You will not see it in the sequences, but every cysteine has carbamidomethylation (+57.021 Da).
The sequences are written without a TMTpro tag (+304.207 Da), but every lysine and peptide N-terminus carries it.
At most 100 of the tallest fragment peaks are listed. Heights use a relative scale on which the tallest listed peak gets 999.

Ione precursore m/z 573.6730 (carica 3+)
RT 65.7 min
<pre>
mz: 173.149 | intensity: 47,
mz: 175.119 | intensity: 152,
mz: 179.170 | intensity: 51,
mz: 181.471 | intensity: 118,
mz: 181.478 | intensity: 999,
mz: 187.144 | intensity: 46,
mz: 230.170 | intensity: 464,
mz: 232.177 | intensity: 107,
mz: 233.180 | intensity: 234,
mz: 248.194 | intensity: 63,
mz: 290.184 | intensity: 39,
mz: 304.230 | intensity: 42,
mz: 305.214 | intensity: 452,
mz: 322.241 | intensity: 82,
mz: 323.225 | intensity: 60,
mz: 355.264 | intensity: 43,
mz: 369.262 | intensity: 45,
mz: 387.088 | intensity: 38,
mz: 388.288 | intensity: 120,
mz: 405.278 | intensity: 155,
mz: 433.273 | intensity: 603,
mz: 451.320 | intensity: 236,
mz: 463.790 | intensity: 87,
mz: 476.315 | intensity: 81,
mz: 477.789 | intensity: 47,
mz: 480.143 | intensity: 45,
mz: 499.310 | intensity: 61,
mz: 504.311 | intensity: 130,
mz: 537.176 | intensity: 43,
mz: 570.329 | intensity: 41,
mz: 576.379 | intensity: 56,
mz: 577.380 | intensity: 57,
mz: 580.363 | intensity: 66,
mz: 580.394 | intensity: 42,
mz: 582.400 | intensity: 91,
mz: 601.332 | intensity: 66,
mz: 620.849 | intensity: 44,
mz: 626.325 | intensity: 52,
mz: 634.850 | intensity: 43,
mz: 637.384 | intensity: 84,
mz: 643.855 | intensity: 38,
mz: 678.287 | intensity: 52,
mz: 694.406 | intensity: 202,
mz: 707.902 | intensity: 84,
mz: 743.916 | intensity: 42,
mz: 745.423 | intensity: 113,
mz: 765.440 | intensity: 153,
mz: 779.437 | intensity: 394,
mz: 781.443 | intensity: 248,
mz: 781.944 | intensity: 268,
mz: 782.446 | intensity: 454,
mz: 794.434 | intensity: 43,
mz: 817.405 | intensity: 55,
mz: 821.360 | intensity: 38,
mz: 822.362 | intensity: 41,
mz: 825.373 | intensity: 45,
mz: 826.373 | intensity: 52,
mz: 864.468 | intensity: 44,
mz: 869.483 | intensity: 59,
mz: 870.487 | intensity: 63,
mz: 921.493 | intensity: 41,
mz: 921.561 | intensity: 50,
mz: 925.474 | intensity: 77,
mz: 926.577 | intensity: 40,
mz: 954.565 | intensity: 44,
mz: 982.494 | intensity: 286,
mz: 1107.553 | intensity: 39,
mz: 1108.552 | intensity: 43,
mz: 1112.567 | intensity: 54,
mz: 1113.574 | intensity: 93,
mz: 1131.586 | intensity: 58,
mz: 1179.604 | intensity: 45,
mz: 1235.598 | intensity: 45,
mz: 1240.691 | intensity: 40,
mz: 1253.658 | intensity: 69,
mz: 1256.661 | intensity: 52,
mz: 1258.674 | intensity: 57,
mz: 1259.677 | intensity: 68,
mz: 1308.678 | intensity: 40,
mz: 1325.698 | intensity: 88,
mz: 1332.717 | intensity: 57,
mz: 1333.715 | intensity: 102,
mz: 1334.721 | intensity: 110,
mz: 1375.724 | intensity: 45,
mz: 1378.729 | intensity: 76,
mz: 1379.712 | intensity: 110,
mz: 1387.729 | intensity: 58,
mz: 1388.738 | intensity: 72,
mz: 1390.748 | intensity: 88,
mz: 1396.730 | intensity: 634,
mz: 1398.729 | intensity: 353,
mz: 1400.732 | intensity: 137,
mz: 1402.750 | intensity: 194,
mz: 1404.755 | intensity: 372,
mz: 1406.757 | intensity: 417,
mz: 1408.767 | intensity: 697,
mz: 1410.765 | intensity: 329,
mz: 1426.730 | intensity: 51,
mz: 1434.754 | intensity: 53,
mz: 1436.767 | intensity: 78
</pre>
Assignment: KGCAGGEK (prob. 90%)
PTMs: only the fixed ones
Calculated monoisotopic mass: 1717.9967 Da
Mass error: +0.3 ppm
Share of listed intensity explained: 14%
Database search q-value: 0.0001
Observed mass: 1717.997 Da
Residues whose order the peaks leave open: none
What each peak is:
305.214,intact tag
982.494,y7
451.320,y1
694.406,y4
765.440,y5
637.384,y3
925.474,y6
580.363,y2
477.789,b3(2+)
369.262,b1(2+)
954.565,b3
634.850,b7(2+)
570.329,b6(2+)
926.577,a3

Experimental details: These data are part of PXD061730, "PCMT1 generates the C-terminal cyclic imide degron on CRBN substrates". The study covers Homo sapiens and Mus musculus. The sample: run type: fraction series; material: hippocampus; tmt channels: wild type and Crbn knockout mice (4 each); fraction: 14. Digested with trypsin. Mass spectrometer Orbitrap Eclipse, fragmentation HCD.